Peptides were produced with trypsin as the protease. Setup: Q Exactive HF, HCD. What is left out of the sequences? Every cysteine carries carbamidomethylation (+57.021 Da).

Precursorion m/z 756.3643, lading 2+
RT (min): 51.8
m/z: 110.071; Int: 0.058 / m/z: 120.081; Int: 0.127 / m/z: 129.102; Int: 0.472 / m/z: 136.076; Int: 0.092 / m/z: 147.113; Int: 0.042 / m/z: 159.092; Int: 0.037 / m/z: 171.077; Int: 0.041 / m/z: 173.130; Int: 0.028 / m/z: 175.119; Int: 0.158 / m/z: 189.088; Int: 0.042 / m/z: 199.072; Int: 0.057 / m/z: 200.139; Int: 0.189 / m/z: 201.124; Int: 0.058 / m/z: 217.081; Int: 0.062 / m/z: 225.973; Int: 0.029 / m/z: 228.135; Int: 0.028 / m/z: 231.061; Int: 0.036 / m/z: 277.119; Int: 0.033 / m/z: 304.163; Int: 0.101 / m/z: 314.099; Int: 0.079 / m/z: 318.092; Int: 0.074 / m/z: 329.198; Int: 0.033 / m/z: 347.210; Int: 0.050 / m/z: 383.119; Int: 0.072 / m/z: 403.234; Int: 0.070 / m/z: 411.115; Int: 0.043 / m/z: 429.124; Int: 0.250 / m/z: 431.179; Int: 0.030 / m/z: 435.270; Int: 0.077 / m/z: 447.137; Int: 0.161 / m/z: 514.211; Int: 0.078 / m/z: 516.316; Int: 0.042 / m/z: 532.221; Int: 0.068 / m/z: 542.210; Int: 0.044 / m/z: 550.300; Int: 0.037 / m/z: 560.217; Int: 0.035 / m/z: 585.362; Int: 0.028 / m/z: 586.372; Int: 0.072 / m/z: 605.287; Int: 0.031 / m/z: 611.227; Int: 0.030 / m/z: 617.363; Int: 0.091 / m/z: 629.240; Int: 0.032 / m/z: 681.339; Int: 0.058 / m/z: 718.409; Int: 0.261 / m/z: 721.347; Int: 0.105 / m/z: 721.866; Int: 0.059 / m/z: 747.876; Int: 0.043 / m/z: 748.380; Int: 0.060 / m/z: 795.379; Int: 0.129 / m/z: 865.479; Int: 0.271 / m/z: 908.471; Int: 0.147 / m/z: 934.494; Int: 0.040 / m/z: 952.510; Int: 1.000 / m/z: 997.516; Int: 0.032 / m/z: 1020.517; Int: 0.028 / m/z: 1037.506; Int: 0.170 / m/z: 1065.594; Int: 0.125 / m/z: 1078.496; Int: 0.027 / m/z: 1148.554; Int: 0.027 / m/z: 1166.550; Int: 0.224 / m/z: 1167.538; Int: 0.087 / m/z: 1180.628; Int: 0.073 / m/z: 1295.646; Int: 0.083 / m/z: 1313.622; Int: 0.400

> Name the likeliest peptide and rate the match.
ESDDISFTTLVER
Conf.: 99%

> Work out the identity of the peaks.
immonium F: 120.08
IS-CO internal: 173.13
y1+: 175.12
a2+: 189.09
b2-H2O+: 199.07
IS internal: 201.12
b2+: 217.08
DD internal: 231.06
y2+: 304.16
b3-H2O+: 314.10
SDD internal: 318.09
y3+: 403.23
b4-H2O+: 429.12
SDDI internal: 431.18
b4+: 447.14
y4+: 516.32
b5-H2O+: 542.21
b5+: 560.22
y5+: 617.36
b6-H2O+: 629.24
y6+: 718.41
y7+: 865.48
y8-H2O+: 934.49
y8+: 952.51
y9+: 1065.59
y10+: 1180.63
y11+: 1295.65

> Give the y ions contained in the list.
y1, y2, y3, y4, y5, y6, y7, y8, y9, y10 and y11.

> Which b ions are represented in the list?
b2, b4 and b5.

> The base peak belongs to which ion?
m/z 952.510 represents y8+, namely the last 8 residues (SFTTLVER), charge 1+.

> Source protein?
glutamine--fructose-6-phosphate transaminase (isomerizing) (gfpt1, A0A2U9BSG3), residues 164 to 176.